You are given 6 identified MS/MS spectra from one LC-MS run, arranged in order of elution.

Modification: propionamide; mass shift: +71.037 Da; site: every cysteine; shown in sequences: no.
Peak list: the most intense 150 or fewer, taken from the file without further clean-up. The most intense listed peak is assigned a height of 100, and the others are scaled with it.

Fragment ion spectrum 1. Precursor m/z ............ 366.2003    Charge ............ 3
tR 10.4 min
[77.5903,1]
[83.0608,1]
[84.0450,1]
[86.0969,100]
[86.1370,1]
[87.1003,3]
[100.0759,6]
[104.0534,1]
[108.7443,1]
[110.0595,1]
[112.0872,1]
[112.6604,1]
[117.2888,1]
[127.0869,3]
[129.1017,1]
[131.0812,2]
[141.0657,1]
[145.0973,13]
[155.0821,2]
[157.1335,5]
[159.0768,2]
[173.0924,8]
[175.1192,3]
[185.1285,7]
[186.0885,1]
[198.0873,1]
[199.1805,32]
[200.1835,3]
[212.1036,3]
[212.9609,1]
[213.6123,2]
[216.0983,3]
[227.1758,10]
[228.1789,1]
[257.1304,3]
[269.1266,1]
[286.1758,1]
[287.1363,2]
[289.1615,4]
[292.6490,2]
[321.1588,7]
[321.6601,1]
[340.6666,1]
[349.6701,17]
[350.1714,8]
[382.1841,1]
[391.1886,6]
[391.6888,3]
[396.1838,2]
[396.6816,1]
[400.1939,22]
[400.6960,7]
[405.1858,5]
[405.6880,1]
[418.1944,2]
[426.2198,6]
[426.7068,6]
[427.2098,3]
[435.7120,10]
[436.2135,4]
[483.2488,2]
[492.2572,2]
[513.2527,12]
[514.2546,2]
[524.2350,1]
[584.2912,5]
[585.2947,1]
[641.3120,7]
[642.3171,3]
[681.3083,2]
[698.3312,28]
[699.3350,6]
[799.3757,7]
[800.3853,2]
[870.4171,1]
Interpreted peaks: 86.10: immonium L/I | 199.18: a2 | 698.33: y7 | 400.19: y8^2 | 349.67: y7^2 | 145.10: internal AT-CO | 513.25: y4 | 227.18: b2 | 435.71: y9^2 | 173.09: internal AT | 350.17: y7^2 M+1 | 641.31: y6 | 321.16: y6^2 | 400.70: y8^2 M+1 | 185.13: internal LA | 799.38: y8 | 426.71: y9-H2O^2 | 426.22: y3 | 699.34: y7 M+1 | 391.19: y8-H2O^2 | 157.13: internal LA-CO | 584.29: y5 | 436.21: y9^2 M+1 | 289.16: y2 | 427.21: y9-H2O^2 M+1 | 87.10: immonium L/I M+1 | 175.12: y1 | 642.32: y6 M+1 | 216.10: internal TGG | 257.13: y4^2 | 200.18: a2 M+1 | 391.69: y8-H2O^2 M+1 | 800.39: y8 M+1 | 155.08: internal AT-H2O | 492.26: y10^2 | 292.65: y5^2 | 681.31: y7-NH3 | 159.08: internal TG | 287.14: internal ATGG | 483.25: y10-H2O^2 | 213.61: y3^2 | 131.08: internal TG-CO | 514.25: y4 M+1 | 870.42: y9 | 141.07: internal TG-H2O | 321.66: y6^2 M+1 | 340.67: y7-H2O^2 | 112.09: immonium R-NH3 | 228.18: b2 M+1 | 198.09: internal TGG-H2O | 186.09: internal GGA | 585.29: y5 M+1 | 286.18: internal LAT
Proposed peptide: ILATGGASHNR
Est. probability: 0.99
PTMs: none | Species: Bos taurus | Neutral mass: 1095.579 Da

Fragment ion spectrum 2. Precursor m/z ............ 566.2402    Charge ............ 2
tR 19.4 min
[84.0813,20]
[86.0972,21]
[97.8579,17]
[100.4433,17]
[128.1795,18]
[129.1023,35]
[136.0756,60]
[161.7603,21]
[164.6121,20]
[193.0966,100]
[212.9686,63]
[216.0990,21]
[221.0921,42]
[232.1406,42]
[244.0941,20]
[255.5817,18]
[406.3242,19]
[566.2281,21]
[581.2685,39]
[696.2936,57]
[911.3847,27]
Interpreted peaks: 193.10: a2 | 136.08: immonium Y | 696.29: y6 | 232.14: y2 | 221.09: b2 | 581.27: y5 | 911.38: y8 | 216.10: internal SQ | 244.09: internal QD
Proposed peptide: GYSQDAYDGR
Est. probability: 0.90
PTMs: none | Neutral mass: 1130.466 Da

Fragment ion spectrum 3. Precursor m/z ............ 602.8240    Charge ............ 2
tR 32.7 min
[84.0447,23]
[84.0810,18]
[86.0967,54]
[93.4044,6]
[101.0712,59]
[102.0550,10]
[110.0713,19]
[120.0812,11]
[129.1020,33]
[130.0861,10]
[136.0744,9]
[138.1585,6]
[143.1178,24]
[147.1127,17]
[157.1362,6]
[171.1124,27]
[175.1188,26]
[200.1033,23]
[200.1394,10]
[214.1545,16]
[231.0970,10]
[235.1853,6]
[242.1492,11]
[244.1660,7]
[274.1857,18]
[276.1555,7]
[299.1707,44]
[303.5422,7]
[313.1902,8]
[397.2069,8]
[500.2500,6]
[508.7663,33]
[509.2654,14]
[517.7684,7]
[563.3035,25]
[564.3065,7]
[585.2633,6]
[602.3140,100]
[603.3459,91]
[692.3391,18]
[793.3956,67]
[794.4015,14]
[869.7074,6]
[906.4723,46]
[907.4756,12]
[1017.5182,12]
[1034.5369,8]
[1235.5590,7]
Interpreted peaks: 793.40: y7 | 101.07: immonium Q | 86.10: immonium L/I | 906.47: y8 | 299.17: b3 | 129.10: y1-H2O | 508.77: y9-H2O^2 | 171.11: b2 | 563.30: y5 | 143.12: a2 | 84.04: immonium E-H2O | 200.10: internal AQ | 692.34: y6 | 84.08: immonium K-NH3 | 147.11: y1 | 214.15: internal QI-CO | 794.40: y7 M+1 | 509.27: y9-H2O^2 M+1 | 907.48: y8 M+1 | 1017.52: y9-NH3 | 242.15: internal QI | 130.09: y1-NH3 | 102.06: immonium E | 231.10: internal TE | 1034.54: y9 | 564.31: y5 M+1 | 276.16: y2 | 517.77: y9^2
Proposed peptide: VAQITESSLEK
Est. probability: 0.99
PTMs: none | Neutral mass: 1203.633 Da

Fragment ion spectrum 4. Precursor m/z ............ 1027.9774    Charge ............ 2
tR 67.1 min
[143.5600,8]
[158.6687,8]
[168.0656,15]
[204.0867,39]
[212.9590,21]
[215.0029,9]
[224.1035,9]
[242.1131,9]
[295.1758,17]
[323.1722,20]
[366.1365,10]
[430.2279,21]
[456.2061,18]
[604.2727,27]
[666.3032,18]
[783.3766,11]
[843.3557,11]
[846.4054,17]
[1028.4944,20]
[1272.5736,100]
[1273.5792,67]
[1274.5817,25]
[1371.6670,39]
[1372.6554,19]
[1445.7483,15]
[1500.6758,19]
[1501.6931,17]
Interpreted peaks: 1272.57: y11 | 1273.58: y11 M+1 | 604.27: y5 | 1274.58: y11 M+2 | 430.23: y4 | 323.17: b4-H2O | 1500.68: y13 | 456.21: b5 | 666.30: b7-H2O | 846.41: y7 | 783.38: b8 | 242.11: b3 | 224.10: b3-H2O
Proposed peptide: GPSVDVEVPDVDLECPDAK
Est. probability: 0.90
PTMs: only the fixed ones | Species: Bos taurus | Neutral mass: 2053.940 Da

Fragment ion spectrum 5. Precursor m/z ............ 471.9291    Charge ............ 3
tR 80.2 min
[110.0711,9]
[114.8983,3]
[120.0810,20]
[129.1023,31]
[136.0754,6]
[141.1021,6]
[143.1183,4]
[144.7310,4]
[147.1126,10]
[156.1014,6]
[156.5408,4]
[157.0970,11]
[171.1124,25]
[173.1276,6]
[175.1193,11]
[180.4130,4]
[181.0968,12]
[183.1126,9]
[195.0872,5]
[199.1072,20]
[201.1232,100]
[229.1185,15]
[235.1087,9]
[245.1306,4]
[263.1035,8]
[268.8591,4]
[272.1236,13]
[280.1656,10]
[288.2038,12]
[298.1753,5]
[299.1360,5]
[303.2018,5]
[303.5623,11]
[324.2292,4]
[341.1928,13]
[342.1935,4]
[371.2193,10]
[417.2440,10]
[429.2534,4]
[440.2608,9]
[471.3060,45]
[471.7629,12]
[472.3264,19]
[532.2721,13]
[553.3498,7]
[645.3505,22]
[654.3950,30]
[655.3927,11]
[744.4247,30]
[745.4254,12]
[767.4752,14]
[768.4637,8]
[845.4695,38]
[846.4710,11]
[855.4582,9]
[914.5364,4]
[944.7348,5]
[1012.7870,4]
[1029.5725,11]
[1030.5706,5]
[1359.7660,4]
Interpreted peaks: 201.12: a2 | 129.10: y1-H2O | 654.40: y6 | 120.08: immonium F | 229.12: b2 | 767.48: y7 | 272.12: internal GVD | 341.19: y3 | 655.39: y6 M+1 | 1029.57: y9 | 147.11: y1 | 440.26: y4 | 110.07: immonium H | 553.35: y5 | 1030.57: y9 M+1 | 914.54: y8 | 342.19: y3 M+1
Proposed peptide: DLGVDFLTIVGHK
Est. probability: 0.99
PTMs: none | Species: Bos taurus | Neutral mass: 1412.765 Da

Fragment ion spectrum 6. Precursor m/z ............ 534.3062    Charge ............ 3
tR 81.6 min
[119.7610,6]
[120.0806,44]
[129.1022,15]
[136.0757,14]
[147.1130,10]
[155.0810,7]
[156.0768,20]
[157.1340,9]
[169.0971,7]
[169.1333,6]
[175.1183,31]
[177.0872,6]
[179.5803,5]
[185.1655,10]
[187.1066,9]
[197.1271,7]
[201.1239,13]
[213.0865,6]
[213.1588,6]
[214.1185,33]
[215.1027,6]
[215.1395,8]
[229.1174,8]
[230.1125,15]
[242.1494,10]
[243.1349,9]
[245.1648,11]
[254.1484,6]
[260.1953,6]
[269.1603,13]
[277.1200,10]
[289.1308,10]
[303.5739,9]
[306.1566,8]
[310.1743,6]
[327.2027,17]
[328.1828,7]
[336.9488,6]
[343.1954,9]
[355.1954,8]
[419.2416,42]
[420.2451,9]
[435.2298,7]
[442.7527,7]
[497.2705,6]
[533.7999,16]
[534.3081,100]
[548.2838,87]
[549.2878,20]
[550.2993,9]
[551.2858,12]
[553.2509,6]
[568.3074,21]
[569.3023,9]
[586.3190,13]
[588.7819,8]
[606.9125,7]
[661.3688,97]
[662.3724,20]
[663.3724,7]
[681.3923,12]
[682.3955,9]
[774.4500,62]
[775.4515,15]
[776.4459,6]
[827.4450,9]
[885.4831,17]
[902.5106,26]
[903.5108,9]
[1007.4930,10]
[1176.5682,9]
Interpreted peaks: 534.31: parent^3 | 661.37: y5 | 548.28: y4 | 774.45: y6 | 419.24: y3 | 214.12: b2 | 175.12: y1 | 902.51: y7 | 568.31: b6-H2O | 549.29: y4 M+1 | 662.37: y5 M+1 | 885.48: y7-NH3 | 327.20: b3 | 775.45: y6 M+1 | 586.32: b6 | 681.39: b7-H2O | 242.15: internal IQ | 289.13: y2-NH3 | 682.40: b7-H2O M+1 | 343.20: internal TIQ | 903.51: y7 M+1 | 420.25: y3 M+1 | 243.13: internal LE | 215.14: internal LT | 306.16: y2 | 663.37: y5 M+2 | 442.75: y7-H2O^2 | 197.13: internal LT-H2O | 310.17: b3-NH3
Proposed peptide: VNLTGTIQLLEIMR
Est. probability: 0.99
PTMs: none | Species: Bos taurus | Neutral mass: 1599.897 Da

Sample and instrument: Sample source (organism): Bos taurus. Recorded for this sample: strain: German Holstein; material: kidney cortex and medulla; medium: total mixed ration, 15% crude protein. Cleavage enzyme: trypsin. Recorded on Q Exactive HF.